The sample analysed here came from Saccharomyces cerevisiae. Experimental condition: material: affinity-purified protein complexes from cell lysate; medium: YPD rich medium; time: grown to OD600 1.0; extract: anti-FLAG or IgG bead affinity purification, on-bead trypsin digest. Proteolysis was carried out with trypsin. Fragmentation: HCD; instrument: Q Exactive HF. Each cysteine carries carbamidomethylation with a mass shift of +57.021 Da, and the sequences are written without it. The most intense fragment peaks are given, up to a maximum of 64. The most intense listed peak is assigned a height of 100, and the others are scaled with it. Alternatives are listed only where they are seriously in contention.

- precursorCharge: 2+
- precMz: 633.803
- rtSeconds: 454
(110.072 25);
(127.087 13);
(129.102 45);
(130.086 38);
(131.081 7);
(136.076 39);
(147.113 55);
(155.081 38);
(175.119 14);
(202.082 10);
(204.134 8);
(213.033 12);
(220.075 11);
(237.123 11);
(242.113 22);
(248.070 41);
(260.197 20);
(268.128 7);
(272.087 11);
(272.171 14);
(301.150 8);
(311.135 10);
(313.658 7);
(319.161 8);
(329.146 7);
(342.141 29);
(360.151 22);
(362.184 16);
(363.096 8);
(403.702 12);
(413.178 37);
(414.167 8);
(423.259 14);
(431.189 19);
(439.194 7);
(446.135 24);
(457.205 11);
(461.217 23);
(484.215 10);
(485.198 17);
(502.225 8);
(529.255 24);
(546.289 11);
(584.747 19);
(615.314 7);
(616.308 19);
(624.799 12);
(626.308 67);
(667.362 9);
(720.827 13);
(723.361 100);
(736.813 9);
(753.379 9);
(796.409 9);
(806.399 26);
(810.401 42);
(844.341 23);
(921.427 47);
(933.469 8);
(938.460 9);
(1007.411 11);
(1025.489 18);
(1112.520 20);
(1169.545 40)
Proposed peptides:
1. PGSSQGSNEYLK (0.99)
Formula: C53H83N15O21
Calculated mass: 1265.5888 Da
Protein: UBX domain-containing protein 1 (SHP1, P34223)
Position in protein: 91-102
Species: Saccharomyces cerevisiae
Order not fixed by the main ion series: S7-E9
Matched peaks: 127.087 [a2]; 129.102 [y1-H2O]; 130.086 [y1-NH3]; 136.076 [imm(Y)]; 147.113 [y1]; 155.081 [b2]; 202.082 [internal SN]; 242.113 [b3]; 260.197 [y2]; 301.150 [a4]; 311.135 [b4-H2O]; 329.146 [b4]; 360.151 [internal GSSQ]; 423.259 [y3]; 439.194 [b5-H2O]; 457.205 [b5]; 461.217 [y8-NH3 2+]; 624.799 [precursor-H2O 2+]; 753.379 [y6]; 810.401 [y7]; 844.341 [b9]; 921.427 [y8-NH3]; 938.460 [y8]; 1007.411 [b10]; 1025.489 [y9]; 1112.520 [y10]; 1169.545 [y11]